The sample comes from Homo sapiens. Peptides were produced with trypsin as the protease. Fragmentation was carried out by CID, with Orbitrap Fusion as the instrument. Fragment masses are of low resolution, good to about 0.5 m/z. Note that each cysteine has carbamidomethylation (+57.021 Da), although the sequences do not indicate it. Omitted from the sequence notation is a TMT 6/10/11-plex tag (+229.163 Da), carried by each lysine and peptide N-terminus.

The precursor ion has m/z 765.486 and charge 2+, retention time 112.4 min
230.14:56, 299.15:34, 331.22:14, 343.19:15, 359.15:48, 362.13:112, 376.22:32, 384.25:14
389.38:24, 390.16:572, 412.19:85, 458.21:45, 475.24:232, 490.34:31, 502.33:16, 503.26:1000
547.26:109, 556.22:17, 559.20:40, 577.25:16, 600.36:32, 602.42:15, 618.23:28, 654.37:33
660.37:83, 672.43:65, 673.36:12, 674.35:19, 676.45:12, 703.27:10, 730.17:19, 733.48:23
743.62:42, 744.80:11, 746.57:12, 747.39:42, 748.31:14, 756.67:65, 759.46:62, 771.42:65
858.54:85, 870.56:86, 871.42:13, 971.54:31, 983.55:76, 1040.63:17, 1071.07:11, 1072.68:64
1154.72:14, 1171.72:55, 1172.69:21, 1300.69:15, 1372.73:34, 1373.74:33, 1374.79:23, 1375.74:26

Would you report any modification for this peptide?
None.

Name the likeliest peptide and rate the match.
EVTIVVLGNK
P(correct): 0.99

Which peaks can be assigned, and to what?
359.15 (b1+), 376.22 (y1+), 458.21 (b2+), 490.34 (y2+), 547.26 (y3+), 559.20 (b3+), 654.37 (b4-H2O+), 660.37 (y4+), 672.43 (b4+), 673.36 (b4+ isotope), 756.67 (p-H2O++), 759.46 (y5+), 771.42 (b5+), 858.54 (y6+), 870.56 (b6+), 871.42 (b6+ isotope), 971.54 (y7+), 983.55 (b7+), 1040.63 (b8+), 1072.68 (y8+), 1171.72 (y9+), 1172.69 (y9+ isotope)

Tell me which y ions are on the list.
y1, y2, y3, y4, y5, y6, y7, y8 and y9.

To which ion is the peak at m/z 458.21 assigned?
The annotation at m/z 458.21 is b2+, which stands for the first 2 residues (EV), charge 1+.

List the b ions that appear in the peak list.
b1, b2, b3, b4, b5, b6, b7 and b8.

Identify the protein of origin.
NF-kappa-B inhibitor-interacting Ras-like protein 2 (NKIRAS2, Q9NYR9), residues 112 to 121.